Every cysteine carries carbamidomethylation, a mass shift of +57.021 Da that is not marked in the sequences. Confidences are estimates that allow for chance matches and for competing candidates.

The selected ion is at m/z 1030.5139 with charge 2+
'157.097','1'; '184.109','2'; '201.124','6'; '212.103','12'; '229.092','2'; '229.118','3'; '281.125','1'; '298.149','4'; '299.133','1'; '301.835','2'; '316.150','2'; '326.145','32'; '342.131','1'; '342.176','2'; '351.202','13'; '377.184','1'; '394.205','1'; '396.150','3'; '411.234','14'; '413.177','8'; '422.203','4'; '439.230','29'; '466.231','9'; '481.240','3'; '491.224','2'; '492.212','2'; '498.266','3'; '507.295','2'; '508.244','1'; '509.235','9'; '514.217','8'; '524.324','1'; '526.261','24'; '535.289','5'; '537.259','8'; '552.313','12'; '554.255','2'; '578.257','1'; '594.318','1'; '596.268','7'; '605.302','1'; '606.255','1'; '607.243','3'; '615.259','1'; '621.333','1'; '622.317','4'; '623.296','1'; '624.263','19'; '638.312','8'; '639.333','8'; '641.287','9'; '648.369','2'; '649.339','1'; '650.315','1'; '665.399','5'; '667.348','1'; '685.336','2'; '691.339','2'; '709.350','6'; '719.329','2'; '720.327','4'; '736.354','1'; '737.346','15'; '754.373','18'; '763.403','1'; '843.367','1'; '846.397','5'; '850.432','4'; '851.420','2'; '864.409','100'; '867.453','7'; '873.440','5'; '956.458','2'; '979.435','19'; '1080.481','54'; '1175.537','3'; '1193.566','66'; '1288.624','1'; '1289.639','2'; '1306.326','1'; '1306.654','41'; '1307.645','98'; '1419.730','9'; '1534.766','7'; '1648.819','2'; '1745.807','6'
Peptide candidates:
* DISPNNIIITDPETADGFK (0.99)
Modifications: none | Calculated monoisotopic mass: 2059.0110 Da | Precursor error: +1.1 ppm | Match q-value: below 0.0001 | Taxon: Sordaria macrospora | Residues whose order the peaks leave open: D1-I2, P4-N6, P12-E13, G17-K19
Ions assigned:
y3 351.202
y4 466.231
y5 537.259
y6 638.312
y8 864.409
y9 979.435
y10 1080.481
y11 1193.566
y12 1306.654
y13 1419.730
b2 229.118
b3 316.150
b6 641.287
b7 754.373
b8 867.453
y8-H2O 846.397
b5-H2O 509.235
b6-NH3 624.263
b7-H2O 736.354
b7-NH3 737.346
b8-NH3 850.432
a2 201.124
internal PN-CO 184.109
internal PN 212.103
internal NN 229.092
internal SPN-H2O 281.125
internal SPN 299.133
internal PNN 326.145
internal DPE 342.131
internal NNI 342.176
internal SPNN 413.177
internal PNNI 439.230
internal PETAD 514.217
internal PNNII 552.313
internal PNNIII 665.399

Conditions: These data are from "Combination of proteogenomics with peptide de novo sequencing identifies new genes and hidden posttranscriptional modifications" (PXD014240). The sample was taken from Sordaria macrospora. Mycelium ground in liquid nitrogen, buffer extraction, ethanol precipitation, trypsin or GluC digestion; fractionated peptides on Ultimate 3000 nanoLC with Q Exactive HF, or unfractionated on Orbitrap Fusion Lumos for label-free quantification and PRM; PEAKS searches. Enzyme: trypsin.